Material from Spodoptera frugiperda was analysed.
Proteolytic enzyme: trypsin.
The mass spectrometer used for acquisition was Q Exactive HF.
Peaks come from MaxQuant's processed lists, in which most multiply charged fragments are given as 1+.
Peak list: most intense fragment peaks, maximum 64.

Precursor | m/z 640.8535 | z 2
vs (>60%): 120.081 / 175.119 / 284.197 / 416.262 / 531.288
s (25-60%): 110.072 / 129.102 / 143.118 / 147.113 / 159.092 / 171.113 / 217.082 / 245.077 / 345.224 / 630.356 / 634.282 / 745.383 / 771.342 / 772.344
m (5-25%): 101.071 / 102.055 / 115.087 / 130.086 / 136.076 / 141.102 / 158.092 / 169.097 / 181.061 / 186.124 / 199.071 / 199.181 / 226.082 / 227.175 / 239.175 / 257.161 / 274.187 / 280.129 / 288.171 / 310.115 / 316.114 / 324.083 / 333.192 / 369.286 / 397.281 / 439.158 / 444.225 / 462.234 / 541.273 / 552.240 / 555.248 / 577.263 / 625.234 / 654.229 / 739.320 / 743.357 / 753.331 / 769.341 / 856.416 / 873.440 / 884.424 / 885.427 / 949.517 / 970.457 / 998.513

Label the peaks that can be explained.
y1 +K 147.11, y2 +W 333.19, y3 +E 462.23, y4 +D 577.26, y5 +G 634.28, y6 +H 771.34, y7 +L 884.42, b2 +GL 171.11, b3 +L 284.20, b4 +L 397.28, y1-H2O 129.10, y1-NH3 130.09, y3-H2O 444.23, y6-H2O 753.33, a2 143.12, a4 369.29, internal HGD 310.12, internal HGDE 439.16, imm(E) 102.06, imm(H) 110.07, imm(W) 159.09

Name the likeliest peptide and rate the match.
GLLLLHGDEWK, firm, 99%

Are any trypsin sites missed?
There are none.